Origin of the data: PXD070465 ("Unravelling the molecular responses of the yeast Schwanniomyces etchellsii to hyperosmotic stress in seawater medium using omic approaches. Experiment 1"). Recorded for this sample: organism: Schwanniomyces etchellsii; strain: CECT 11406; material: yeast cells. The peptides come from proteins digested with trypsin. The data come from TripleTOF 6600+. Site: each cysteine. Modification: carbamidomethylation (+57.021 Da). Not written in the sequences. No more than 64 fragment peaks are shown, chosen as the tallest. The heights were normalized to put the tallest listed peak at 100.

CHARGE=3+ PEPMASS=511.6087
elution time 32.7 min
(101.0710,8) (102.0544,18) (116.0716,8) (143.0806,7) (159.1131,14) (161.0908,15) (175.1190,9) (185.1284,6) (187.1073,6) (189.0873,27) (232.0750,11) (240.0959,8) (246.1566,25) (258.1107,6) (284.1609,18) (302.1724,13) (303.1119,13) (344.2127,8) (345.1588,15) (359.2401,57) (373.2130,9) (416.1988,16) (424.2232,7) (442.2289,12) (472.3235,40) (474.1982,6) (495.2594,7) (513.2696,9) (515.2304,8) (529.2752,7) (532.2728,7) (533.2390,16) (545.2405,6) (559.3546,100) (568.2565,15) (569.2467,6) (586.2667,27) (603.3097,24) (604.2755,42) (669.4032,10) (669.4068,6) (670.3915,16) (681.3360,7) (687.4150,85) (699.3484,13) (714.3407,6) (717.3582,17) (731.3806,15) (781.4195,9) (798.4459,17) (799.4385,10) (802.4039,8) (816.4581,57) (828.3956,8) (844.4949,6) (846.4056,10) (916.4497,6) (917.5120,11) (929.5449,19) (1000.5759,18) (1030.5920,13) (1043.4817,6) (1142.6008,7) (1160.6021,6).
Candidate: STIACALEQSLLAR, high
Modified residues: only the fixed ones | Mass error: +0.9 ppm | Share of listed intensity explained: 80% | Bond coverage: 12 of 13
Labelled peaks: 175.12 (y1+), 246.16 (y2+), 359.24 (y3+), 472.32 (y4+), 559.35 (y5+), 687.42 (y6+), 344.21 (y6++), 816.46 (y7+), 929.54 (y8+), 1000.58 (y9+), 1160.60 (y10+), 189.09 (b2+), 302.17 (b3+), 373.21 (b4+), 533.24 (b5+), 604.28 (b6+), 717.36 (b7+), 846.41 (b8+), 669.40 (y6-H2O+), 670.39 (y6-NH3+), 798.45 (y7-H2O+), 799.44 (y7-NH3+), 1142.60 (y10-H2O+), 284.16 (b3-H2O+), 515.23 (b5-H2O+), 586.27 (b6-H2O+), 699.35 (b7-H2O+), 828.40 (b8-H2O+), 1043.48 (b10-H2O+), 161.09 (a2+), 185.13 (internal IA), 232.08 (internal AC), 240.10 (internal EQ-H2O), 258.11 (internal EQ), 303.11 (internal ACA), 345.16 (internal IAC), 416.20 (internal IACA), 442.23 (internal ALEQ), 474.20 (internal CALE), 101.07 (immonium Q), 102.05 (immonium E)
Further peaks fit a co-eluting peptide: SVNFIKDLLVNAQANAEAK (4+), giving 187.11 (b2+), 532.27 (y5+), 603.31 (y6+), 802.40 (y8+), 916.45 (y9+), 917.51 (b8+), 1030.59 (b9+)